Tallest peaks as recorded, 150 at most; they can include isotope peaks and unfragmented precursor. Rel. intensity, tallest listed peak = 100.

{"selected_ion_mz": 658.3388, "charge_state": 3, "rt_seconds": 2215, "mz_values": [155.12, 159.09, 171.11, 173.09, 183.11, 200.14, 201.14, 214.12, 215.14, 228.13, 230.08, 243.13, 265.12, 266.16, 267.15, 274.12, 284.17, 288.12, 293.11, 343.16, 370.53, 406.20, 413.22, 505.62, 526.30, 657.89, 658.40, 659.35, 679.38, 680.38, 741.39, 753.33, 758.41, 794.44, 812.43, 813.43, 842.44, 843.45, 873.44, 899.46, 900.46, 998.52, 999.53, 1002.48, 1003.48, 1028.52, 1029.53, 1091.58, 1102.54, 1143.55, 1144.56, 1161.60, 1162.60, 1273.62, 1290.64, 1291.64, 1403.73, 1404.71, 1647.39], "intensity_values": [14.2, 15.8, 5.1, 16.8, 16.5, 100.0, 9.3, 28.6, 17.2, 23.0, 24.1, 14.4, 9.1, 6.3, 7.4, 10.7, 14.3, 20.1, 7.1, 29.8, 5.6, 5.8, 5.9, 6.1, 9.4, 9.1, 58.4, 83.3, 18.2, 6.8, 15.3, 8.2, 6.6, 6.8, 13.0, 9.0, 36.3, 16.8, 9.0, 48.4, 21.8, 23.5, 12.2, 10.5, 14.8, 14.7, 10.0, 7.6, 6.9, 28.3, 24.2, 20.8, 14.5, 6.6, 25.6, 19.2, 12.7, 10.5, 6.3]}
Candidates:
1. NINDIIEYVSASQIEHK, probability 99%
Chemical formula: C86H137N23O30
Bonds covered: 11 of 16
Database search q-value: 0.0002
Precursor neutral mass: 1971.995 Da
Residues the ladder does not order: N1-I2, N3-I5, S12-Q13, H16-K17
Peaks accounted for: 284.17: y2, 413.22: y3, 526.30: y4, 741.39: y6, 899.46: y8, 998.52: y9, 1290.64: y11, 1403.73: y12, 873.44: y15^2, 228.13: b2, 812.43: b7, 1161.60: b10, 266.16: y2-H2O, 267.15: y2-NH3, 1273.62: y11-NH3, 1143.55: b10-H2O, 200.14: a2, 215.14: internal-IE-CO, 230.08: internal-ND, 243.13: internal-IE, 265.12: internal-EY-CO, 293.11: internal-EY, 343.16: internal-IND, 201.14: a2 13C, 813.43: b7 13C, 900.46: y8 13C, 999.53: y9 13C, 1144.56: b10-H2O 13C, 1162.60: b10 13C, 1291.64: y11 13C

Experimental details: Sample details: organism: Plasmodium falciparum; strain: NF54; extract: streptavidin pull-down of biotinylated proteins; method: nanoLC-MS/MS Orbitrap Exploris 480 DDA positive mode. Protein cleavage by trypsin. The peptide ions were fragmented by HCD.